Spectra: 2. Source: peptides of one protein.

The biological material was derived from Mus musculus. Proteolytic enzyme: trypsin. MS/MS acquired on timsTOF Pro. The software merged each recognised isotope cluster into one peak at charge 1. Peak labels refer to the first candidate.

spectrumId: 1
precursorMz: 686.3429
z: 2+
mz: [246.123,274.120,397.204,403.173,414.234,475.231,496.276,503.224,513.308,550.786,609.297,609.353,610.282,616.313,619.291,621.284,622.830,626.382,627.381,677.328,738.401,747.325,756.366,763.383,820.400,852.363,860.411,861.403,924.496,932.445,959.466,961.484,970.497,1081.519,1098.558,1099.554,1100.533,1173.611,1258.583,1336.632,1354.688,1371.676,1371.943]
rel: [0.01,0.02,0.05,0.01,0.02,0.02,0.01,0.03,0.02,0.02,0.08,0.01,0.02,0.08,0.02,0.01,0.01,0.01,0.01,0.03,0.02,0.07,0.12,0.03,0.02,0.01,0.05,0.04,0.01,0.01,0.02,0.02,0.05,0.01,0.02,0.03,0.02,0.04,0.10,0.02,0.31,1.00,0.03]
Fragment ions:
  609.297 y5
  756.366 y6
  970.497 y7
  1098.558 y8
  1258.583 y9
  274.120 b2
  616.313 b4
  763.383 b5
  820.400 b6
  1081.519 y8-17
  621.284 y9-17^2+
  246.123 a2
  677.328 prec-18^2+
  1371.676 prec
  503.224 C[Carbamidomethyl]QK[hydroxyisobutyryl] internal
  1099.554 y8 isotope
Candidate sequences: {"LC[Carbamidomethyl]QK[hydroxyisobutyryl]FGQYNK": "probable, 90%"}

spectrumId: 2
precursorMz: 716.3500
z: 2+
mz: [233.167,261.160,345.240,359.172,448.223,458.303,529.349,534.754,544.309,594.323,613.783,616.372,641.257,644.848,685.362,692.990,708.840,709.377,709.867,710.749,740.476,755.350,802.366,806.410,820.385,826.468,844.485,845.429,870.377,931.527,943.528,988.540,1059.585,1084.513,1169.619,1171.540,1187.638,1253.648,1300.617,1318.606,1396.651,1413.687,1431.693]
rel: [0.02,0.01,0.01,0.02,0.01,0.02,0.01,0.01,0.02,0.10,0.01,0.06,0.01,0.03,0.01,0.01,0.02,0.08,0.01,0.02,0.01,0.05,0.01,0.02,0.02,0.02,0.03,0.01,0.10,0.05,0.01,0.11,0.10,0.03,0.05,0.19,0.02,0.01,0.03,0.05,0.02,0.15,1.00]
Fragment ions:
  755.350 y6
  870.377 y7
  1084.513 y8
  1171.540 y9
  1318.606 y10
  261.160 b2
  544.309 b4-18
  806.410 b6-18
  233.167 a2
  1431.693 prec
Candidate sequences: {"IFSK[hydroxyisobutyryl]DFNGDFR": "probable, 90%"}

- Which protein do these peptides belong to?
  Protein transport protein Sec23B (Sec23b, Q9D662).

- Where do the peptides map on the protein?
  IFSKDFNGDFR (391-401), LCQKFGQYNK (555-564).

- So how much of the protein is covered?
  Coverage by residue: 21 of 767 (3%).